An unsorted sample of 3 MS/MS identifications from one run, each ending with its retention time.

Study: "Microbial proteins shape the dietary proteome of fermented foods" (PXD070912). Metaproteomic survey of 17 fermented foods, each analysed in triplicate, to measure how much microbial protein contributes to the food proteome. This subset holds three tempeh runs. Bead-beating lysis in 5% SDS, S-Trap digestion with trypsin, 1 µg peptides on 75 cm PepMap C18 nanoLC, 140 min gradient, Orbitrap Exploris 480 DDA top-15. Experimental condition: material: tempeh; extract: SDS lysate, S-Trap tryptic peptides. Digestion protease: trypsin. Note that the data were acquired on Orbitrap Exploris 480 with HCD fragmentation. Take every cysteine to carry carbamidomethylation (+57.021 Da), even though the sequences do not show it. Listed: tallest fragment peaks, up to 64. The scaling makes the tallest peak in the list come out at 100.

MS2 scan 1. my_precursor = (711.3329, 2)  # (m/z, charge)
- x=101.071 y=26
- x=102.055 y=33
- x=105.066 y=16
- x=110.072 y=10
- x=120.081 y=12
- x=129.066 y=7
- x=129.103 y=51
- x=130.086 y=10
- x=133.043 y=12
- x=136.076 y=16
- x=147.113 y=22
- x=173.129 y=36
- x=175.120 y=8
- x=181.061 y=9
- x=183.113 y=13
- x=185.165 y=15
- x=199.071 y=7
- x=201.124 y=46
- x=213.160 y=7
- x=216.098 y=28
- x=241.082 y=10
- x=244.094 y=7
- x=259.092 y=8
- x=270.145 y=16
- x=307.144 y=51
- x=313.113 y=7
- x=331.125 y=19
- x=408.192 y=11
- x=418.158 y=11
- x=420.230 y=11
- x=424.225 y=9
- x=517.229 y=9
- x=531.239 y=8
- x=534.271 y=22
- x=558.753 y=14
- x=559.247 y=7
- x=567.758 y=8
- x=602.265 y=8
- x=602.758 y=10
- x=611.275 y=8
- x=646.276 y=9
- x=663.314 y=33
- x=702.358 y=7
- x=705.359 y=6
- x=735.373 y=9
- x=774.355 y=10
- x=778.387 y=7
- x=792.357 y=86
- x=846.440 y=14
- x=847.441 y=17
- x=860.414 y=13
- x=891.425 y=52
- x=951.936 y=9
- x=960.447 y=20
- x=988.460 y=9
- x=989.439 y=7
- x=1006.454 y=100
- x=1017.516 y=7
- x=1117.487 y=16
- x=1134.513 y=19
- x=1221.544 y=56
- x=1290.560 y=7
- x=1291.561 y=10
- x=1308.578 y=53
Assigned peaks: y(8) at 1006.454, y(6) at 792.357, y(10) at 1221.544, y(11) at 1308.578, y(7) at 891.425, y(1)-18 at 129.103, y(2) at 307.144, b(2) at 201.124, a(2) at 173.129, y(5) at 663.314, immonium E at 102.055, int SQ at 216.098, immonium Q at 101.071, y(4) at 534.271, y(1) at 147.113, int SQD at 331.125, y(9) at 1134.513, b(3)-18 at 270.145, y(9)-17 at 1117.487, y(9)-18(2+) at 558.753, b(2)-18 at 183.113, immonium C(cam) at 133.043, int SSQD at 418.158, y(3) at 420.230, y(10)-17(2+) at 602.758, y(1)-17 at 130.086, int EE-18 at 241.082, y(11)-17 at 1291.561, y(10)(2+) at 611.275, b(5) at 531.239, y(9)(2+) at 567.758, int EE at 259.092, y(10)-18(2+) at 602.265, int QD at 244.094, y(11)-18 at 1290.560, y(9)-17(2+) at 559.247, int SQD-18 at 313.113
First choice: ISSQDVEENICK (99%)
Recorded at 50.8 min

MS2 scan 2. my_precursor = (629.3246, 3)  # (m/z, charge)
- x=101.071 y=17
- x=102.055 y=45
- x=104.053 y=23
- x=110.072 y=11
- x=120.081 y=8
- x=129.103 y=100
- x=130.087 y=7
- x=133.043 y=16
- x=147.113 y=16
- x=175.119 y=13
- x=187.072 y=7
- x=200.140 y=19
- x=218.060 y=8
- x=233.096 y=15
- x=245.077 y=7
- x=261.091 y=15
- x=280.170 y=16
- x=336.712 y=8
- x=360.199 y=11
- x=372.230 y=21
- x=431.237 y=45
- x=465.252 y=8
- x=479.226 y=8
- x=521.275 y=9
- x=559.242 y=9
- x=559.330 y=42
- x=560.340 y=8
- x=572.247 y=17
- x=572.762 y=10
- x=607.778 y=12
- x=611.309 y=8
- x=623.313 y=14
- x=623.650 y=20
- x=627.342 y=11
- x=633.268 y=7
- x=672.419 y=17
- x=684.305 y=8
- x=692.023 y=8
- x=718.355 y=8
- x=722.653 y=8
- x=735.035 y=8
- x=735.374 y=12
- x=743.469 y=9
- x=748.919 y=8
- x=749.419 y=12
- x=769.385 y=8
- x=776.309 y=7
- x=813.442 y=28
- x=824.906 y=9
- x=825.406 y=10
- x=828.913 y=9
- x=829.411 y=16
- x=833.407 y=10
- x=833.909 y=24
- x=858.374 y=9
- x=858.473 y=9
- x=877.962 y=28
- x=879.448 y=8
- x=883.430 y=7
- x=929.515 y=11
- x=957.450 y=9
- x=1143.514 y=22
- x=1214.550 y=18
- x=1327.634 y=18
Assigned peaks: y(4) at 431.237, immonium E at 102.055, y(5) at 559.330, y(16)(2+) at 813.442, y(17)(2+) at 877.962, immonium M at 104.053, b(11) at 1143.514, y(7)(2+) at 372.230, precursor-17(3+) at 623.650, int KA at 200.140, b(12) at 1214.550, b(13) at 1327.634, y(6) at 672.419, y(5)(2+) at 280.170, b(2) at 261.091, a(2) at 233.096, y(1) at 175.119, b(12)(2+) at 607.778, y(15)(2+) 13C at 749.419, y(9) at 929.515, y(3) at 360.199, y(8) at 858.473, b(9) at 957.450, b(8) at 858.374, y(15)(2+) at 748.919, y(6)(2+) at 336.712, b(9)(2+) at 479.226, int AD at 187.072, b(5) at 633.268
First choice: MEESRPGAVADALKAANR (99%)
Recorded at 48.4 min

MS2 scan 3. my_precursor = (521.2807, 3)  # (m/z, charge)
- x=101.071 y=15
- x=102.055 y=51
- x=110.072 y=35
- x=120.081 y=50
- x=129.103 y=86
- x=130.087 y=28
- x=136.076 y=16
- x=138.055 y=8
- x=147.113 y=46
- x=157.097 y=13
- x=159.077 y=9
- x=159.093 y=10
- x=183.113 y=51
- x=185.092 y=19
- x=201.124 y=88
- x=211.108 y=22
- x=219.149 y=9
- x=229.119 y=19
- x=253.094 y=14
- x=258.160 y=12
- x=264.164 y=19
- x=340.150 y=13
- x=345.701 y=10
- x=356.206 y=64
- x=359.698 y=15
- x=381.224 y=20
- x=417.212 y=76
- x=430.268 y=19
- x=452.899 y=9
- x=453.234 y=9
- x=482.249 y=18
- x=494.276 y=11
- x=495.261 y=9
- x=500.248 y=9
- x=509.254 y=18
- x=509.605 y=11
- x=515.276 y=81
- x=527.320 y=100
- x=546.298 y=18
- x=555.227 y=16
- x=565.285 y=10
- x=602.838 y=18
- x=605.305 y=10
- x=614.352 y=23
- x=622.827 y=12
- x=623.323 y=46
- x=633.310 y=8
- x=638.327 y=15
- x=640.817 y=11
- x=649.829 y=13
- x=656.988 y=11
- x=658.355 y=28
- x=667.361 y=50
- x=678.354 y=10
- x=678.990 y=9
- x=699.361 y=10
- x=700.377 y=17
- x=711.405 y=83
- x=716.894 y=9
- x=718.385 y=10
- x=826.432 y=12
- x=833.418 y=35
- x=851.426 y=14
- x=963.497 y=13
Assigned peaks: y(5) at 527.320, a(2) at 201.124, y(1)-18 at 129.103, y(7) at 711.405, precursor-18(3+) at 515.276, b(7)-18(2+) at 417.212, y(7)(2+) at 356.206, a(1) at 102.055, y(12)(2+) at 667.361, y(1) at 147.113, b(7)-18 at 833.418, immonium H at 110.072, y(1)-17 at 130.087, y(12)-18(2+) at 658.355, y(6) at 614.352, b(2)-18 at 211.108, int PS at 185.092, y(4) at 430.268, b(2) at 229.119, y(5)(2+) at 264.164, y(11)(2+) at 602.838, b(9)-18(2+) at 509.254, y(9)(2+) at 482.249, y(10)(2+) at 546.298, b(6)-18(2+) at 359.698, b(7) at 851.426, int HD at 253.094, b(12)-18(2+) at 649.829, b(3)-18 at 340.150, y(9) at 963.497, int PS-28 at 157.097, y(8) at 826.432, int LKHD at 494.276, b(6)-18 at 718.385, b(13)-18(2+) at 699.361, y(13)(2+) at 716.894, b(4)-18 at 453.234
First choice: EVELKHDPSPPSVK (99%)
Recorded at 40.4 min